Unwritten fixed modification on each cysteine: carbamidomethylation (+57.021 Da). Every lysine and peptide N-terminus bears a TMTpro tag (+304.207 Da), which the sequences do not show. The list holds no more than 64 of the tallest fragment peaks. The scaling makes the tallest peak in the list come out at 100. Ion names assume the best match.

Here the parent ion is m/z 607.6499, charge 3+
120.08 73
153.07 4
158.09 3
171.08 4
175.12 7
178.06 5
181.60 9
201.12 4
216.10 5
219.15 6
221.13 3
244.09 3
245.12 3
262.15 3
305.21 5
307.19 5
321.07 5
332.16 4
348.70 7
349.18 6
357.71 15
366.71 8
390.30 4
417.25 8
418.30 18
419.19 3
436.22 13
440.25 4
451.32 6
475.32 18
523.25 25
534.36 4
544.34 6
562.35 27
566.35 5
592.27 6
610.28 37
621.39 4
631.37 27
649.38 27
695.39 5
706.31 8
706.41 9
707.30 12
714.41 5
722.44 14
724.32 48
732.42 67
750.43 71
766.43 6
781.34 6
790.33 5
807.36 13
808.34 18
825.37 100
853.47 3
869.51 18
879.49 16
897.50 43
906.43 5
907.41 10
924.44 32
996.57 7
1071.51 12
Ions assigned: y1 = 175.12, y2 = 262.15, y3 = 349.18, y4 = 436.22, y5 = 523.25, y6 = 610.28, y7 = 724.32, y8 = 825.37, y9 = 924.44, y10 = 1071.51, b1 = 418.30, b2 = 475.32, b3 = 562.35, b4 = 649.38, b5 = 750.43, b6 = 897.50, b7 = 996.57, y1-NH3 = 158.09, y2-NH3 = 245.12, y3-NH3 = 332.16, y4-NH3 = 419.19, y6-H2O = 592.27, y7-H2O = 706.31, y7-NH3 = 707.30, y8-H2O = 807.36, y8-NH3 = 808.34, y9-H2O = 906.43, y9-NH3 = 907.41, b3-H2O = 544.34, b4-H2O = 631.37, b5-H2O = 732.42, b6-H2O = 879.49, a1 = 390.30, a3 = 534.36, a4 = 621.39, a5 = 722.44, a6 = 869.51, internal VT = 201.12, internal TN = 216.10, imm. F = 120.08, cleaved tag = 305.21
Possible identities:
- LGSSTFVTNSSSSSR - secure
Monoisotopic mass: 1819.9237 Da | Mass error: +2.3 ppm | Matched intensity: 86% | Cleavages seen: 14 of 14 | From protein: PCNA-associated factor (Pclaf, Q9CQX4) | Residues: 26-40 | Protein's organism: Mus musculus | Observed mass: 1819.928 Da | Cleavage: one end was not made by the enzyme | Residues whose order the peaks leave open: none

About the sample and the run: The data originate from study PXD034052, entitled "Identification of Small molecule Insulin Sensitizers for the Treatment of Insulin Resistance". Source species: Mus musculus. The study develops a luminescence-based high-throughput assay for GLUT4 translocation and identifies a small-molecule insulin sensitizer that acts through Unc119 proteins, independently of PPAR. Proteomics samples were TMTpro 16-plex labelled, pooled and fractionated, so each run holds a mix of conditions. Recorded for this sample: multiplex: pooled TMTpro-16plex channels of mixed experimental conditions. Peptides were generated by digestion with trypsin. Spectra were recorded on Orbitrap Eclipse using HCD fragmentation.